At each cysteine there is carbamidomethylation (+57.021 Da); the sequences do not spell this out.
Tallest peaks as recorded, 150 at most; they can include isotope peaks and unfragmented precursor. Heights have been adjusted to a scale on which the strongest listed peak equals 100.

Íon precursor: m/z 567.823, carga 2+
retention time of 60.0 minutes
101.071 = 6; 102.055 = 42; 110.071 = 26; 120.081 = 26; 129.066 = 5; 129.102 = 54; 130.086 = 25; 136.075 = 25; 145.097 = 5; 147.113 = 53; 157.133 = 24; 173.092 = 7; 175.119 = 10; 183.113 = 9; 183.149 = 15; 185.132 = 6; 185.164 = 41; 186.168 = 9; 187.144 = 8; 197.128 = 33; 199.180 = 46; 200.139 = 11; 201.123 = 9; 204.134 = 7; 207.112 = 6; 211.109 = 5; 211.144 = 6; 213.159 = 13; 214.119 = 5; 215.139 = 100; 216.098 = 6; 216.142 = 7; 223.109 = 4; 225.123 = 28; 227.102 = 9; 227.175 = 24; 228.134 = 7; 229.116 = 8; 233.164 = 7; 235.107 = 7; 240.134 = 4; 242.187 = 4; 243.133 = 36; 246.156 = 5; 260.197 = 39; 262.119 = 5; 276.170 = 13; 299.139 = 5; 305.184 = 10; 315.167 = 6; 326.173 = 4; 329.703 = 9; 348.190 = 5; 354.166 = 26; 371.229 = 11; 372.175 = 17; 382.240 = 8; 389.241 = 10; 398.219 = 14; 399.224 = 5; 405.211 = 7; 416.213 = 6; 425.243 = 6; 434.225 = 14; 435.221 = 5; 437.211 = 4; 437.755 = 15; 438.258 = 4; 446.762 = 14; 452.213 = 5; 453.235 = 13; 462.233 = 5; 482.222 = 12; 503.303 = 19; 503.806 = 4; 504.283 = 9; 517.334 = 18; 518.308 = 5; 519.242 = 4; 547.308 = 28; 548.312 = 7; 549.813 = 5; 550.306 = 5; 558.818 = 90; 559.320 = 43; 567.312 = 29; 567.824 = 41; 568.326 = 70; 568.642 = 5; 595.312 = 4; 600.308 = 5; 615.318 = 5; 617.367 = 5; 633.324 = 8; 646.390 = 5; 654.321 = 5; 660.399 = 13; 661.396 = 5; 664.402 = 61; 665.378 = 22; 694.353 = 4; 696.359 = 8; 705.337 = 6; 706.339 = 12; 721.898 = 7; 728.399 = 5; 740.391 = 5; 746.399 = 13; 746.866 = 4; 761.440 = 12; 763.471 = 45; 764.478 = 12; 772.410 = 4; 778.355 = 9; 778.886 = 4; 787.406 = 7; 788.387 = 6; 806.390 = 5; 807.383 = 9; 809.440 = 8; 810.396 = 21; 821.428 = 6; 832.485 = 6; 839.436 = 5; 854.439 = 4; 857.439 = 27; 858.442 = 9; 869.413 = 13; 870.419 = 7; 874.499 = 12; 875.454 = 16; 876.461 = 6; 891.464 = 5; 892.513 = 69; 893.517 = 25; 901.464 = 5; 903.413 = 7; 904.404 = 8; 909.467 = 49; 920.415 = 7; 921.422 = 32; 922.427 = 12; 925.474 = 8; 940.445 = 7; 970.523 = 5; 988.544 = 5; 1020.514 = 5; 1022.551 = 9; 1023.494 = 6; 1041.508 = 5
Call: ELEVFKEIK
Certainty: high, 99%
Modifications: none | Monoisotopic mass: 1133.6332 Da | Intensity explained: 51% | Bonds covered: 8 of 8 | Order taken from the database: none
Fragment ions: 102.055 a1; 120.081 imm(F); 129.102 y1-H2O; 130.086 y1-NH3; 147.113 y1; 201.123 internal-EV-CO; 211.109 internal-EV-H2O; 215.139 a2; 216.142 a2 iso1; 225.123 b2-H2O; 229.116 internal-EV; 242.187 y2-H2O; 243.133 b2; 260.197 y2; 276.170 internal-FK; 354.166 b3-H2O; 371.229 y3-H2O; 372.175 b3; 382.240 y6²⁺; 389.241 y3; 405.211 internal-FKE; 437.755 y7-H2O²⁺; 438.258 y7-H2O²⁺ iso1; 446.762 y7²⁺; 453.235 b4-H2O; 503.303 y8²⁺; 503.806 y8²⁺ iso1; 504.283 internal-EVFK; 517.334 y4; 558.818 parent-H2O²⁺; 559.320 parent-H2O²⁺ iso1; 567.824 parent²⁺; 600.308 b5-H2O; 646.390 y5-H2O; 664.402 y5; 728.399 b6-H2O; 746.399 b6; 763.471 y6; 764.478 y6 iso1; 857.439 b7-H2O; 858.442 b7-H2O iso1; 874.499 y7-H2O; 875.454 b7; 876.461 b7 iso1; 892.513 y7; 893.517 y7 iso1; 970.523 b8-H2O; 988.544 b8
Probably co-isolated: IIVNTIYDGK, 2+, precursor 568.32. Ions: 204.134 y2; 227.175 b2; 482.222 y4; 595.312 y5; 696.359 y6; 810.396 y7; 909.467 y8; 1022.551 y9

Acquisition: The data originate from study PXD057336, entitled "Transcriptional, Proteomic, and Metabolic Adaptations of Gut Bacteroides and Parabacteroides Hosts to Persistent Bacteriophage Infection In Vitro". Peptides were produced with trypsin as the protease. How were the spectra acquired? On Orbitrap Exploris 480, using HCD.